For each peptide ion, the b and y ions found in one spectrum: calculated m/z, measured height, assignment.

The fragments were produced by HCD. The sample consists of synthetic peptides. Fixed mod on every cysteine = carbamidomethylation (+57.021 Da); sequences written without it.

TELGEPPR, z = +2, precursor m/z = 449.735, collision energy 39
175.119	75	y1+
231.098	49	b2+
272.172	9	y2+
278.148	5	y5++
369.224	100	y3+
498.267	6	y4+
555.289	55	y5+
668.373	62	y6+
797.415	7	y7+

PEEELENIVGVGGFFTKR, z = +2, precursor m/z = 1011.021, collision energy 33
175.119	23	y1+
227.103	33	b2+
303.214	4	y2+
356.145	36	b3+
404.262	7	y3+
485.188	53	b4+
534.303	2	y10++
551.330	6	y4+
598.272	23	b5+
698.398	3	y5+
727.314	26	b6+
755.420	11	y6+
812.441	53	y7+
841.357	28	b7+
897.973	3	y16++
911.510	17	y8+
954.441	23	b8+
962.494	3	y17++
968.531	100	y9+
1053.510	4	b9+
1067.600	93	y10+
1110.531	3	b10+
1180.684	23	y11+
1209.600	2	b11+
1294.727	43	y12+
1423.769	32	y13+
1536.853	13	y14+
1665.896	5	y15+
1794.938	4	y16+

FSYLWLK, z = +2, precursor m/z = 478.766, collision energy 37
147.113	71	y1+
235.108	96	b2+
260.197	100	y2+
446.276	95	y3+
559.360	51	y4+
722.424	35	y5+
809.456	54	y6+

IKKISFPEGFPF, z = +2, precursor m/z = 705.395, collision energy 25
166.086	3	y1+
242.186	4	b2+
263.139	100	y2+
370.281	2	b3+
410.207	4	y3+
467.229	1	y4+
483.365	6	b4+
500.795	1	b9++
570.397	3	b5+
574.329	8	b10++
596.271	1	y5+
622.856	9	b11++
648.853	3	y11++
693.324	19	y6+
717.466	16	b6+
814.519	2	b7+
840.393	4	y7+
927.425	2	y8+
943.561	5	b8+
1000.583	4	b9+
1040.509	1	y9+
1147.651	68	b10+
1168.604	7	y10+
1296.699	1	y11+

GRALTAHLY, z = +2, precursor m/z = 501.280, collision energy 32
182.081	12	y1+
214.130	1	b2+
295.165	12	y2+
354.201	100	b7++
398.251	1	b4+
410.743	19	b8++
432.224	3	y3+
499.299	3	b5+
503.261	1	y4+
570.336	81	b6+
604.309	1	y5+
707.395	47	b7+
788.430	1	y7+

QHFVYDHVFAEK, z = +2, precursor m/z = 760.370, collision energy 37
147.113	46	y1+
266.125	57	b2+
276.155	32	y2+
347.193	45	y3+
413.193	44	b3+
464.209	5	b7++
494.261	100	y4+
504.743	8	y8++
512.262	3	b4+
593.329	25	y5+
730.388	29	y6+
790.352	5	b6+
845.415	12	y7+
927.411	4	b7+
1008.479	22	y8+
1107.547	15	y9+
1254.615	14	y10+

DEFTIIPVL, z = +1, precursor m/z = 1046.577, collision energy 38
231.170	9	y2+
245.077	100	b2+
328.223	26	y3+
392.145	27	b3+
493.193	32	b4+

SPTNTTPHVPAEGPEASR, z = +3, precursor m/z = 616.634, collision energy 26
175.119	1	y1+
185.092	8	b2+
280.145	3	y5++
286.140	2	b3+
308.656	2	y6++
333.188	2	y3+
400.183	3	b4+
418.698	61	b8++
457.222	100	y9++
462.231	1	y4+
468.233	44	b9++
501.230	2	b5+
506.757	11	y10++
516.759	2	b10++
552.278	3	b11++
559.283	6	y5+
575.286	3	y11++
602.278	3	b6+
616.305	64	y6+
616.799	42	b12++
623.812	11	y12++
645.310	2	b13++
674.336	6	y13++
699.331	1	b7+
724.860	9	y14++
745.348	10	y7+
781.882	15	y15++
816.385	7	y8+
832.405	25	y16++
836.390	14	b8+
837.392	7	b17++
913.437	93	y9+
935.458	28	b9+
1012.506	3	y10+
1232.591	1	b12+

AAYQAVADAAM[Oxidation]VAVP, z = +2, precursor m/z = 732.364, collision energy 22
116.071	100	y1+
215.139	29	y2+
434.203	12	b4+
505.241	33	b5+
604.309	59	b6+
675.346	61	b7+
861.410	14	b9+
932.447	11	b10+
1079.483	40	b11+
1178.551	26	b12+
1249.588	74	b13+
1348.657	32	b14+

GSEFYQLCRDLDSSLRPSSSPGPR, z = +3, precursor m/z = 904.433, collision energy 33
145.061	1	b2+
175.119	9	y1+
274.103	8	b3+
392.701	4	y8++
421.172	6	b4+
426.246	7	y4+
470.752	3	y9++
513.278	3	y5+
570.810	4	y11++
584.235	3	b5+
600.310	6	y6+
614.326	100	y12++
671.839	3	y13++
728.381	23	y14++
784.395	37	y8+
785.895	3	y15++
825.378	3	b7+
964.452	9	b16++
1143.526	7	b20++
1219.598	3	y21++
1220.563	9	b22++
1256.536	12	b10+
1484.647	24	b12+

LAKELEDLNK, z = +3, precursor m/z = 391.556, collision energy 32
147.113	69	y1+
185.128	62	b2+
261.156	100	y2+
313.223	9	b3+
366.200	4	y6++
374.240	51	y3+
442.266	29	b4+
489.267	71	y4+
494.769	43	y8++
530.288	29	y9++
555.350	7	b5+
618.309	43	y5+
731.393	51	y6+
799.420	11	b7+
860.436	81	y7+

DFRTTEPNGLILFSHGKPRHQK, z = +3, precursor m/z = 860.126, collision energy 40
147.113	14	y1+
263.103	8	b2+
275.171	8	y2+
412.230	29	y3+
419.204	14	b3+
424.201	7	b7++
425.754	3	y7++
481.222	6	b8++
494.283	13	y8++
509.733	48	b9++
520.251	14	b4+
537.799	8	y9++
566.275	12	b10++
568.331	4	y4+
621.299	9	b5+
665.384	73	y5+
667.876	4	y11++
750.342	83	b6+
793.479	15	y6+
850.501	71	y7+
961.437	9	b8+
987.560	32	y8+
1018.459	100	b9+
1074.592	43	y9+
1131.543	56	b10+
1216.633	27	b21++
1221.660	29	y10+
1244.627	13	b11+
1334.744	8	y11+

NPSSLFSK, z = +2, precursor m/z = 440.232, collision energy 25
147.113	6	y1+
212.103	11	b2+
234.145	36	y2+
299.135	2	b3+
334.684	2	y6++
381.213	36	y3+
383.211	100	y7++
386.167	1	b4+
494.297	8	y4+
499.251	1	b5+
581.329	17	y5+
668.361	34	y6+
765.414	11	y7+